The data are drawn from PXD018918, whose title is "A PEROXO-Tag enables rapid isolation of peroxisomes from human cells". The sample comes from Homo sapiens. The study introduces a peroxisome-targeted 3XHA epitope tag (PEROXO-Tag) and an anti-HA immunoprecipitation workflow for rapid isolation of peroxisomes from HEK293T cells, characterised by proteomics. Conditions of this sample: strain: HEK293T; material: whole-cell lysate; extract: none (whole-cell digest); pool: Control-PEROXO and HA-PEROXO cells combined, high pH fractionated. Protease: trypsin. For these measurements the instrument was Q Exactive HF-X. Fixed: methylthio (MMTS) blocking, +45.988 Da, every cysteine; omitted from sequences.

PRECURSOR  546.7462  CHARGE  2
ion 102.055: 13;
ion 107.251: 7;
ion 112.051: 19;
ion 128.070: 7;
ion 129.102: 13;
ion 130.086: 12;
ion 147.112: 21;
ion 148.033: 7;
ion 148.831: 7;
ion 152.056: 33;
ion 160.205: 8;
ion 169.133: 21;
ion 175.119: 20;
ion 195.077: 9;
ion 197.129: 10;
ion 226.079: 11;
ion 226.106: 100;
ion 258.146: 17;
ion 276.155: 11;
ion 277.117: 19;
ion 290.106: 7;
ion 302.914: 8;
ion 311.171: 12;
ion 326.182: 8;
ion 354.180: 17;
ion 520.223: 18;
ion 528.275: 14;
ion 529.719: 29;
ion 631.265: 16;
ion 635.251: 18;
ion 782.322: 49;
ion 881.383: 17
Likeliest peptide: NPVFDDEEK
Confidence in the match: 0.99
Alternatives: none
Mods: none; Monoisotopic mass: 1091.4771 Da; Precursor mass error: +0.7 ppm; Backbone bonds with an ion: 6 of 8; Protein: ADP-ribosylation factor-binding protein GGA3 (GGA3, Q9NZ52); Position in protein: 166-174; Protein's organism: Homo sapiens; Residues whose order the peaks leave open: N1-P2, D6-E7
Explained peaks:
y6: 782.322
y1: 147.112
y5: 635.251
y4: 520.223
y7: 881.383
y2-H2O: 258.146
imm(E): 102.055
y1-H2O: 129.102
b3: 311.171
y1-NH3: 130.086
y2: 276.155
b2-NH3: 195.077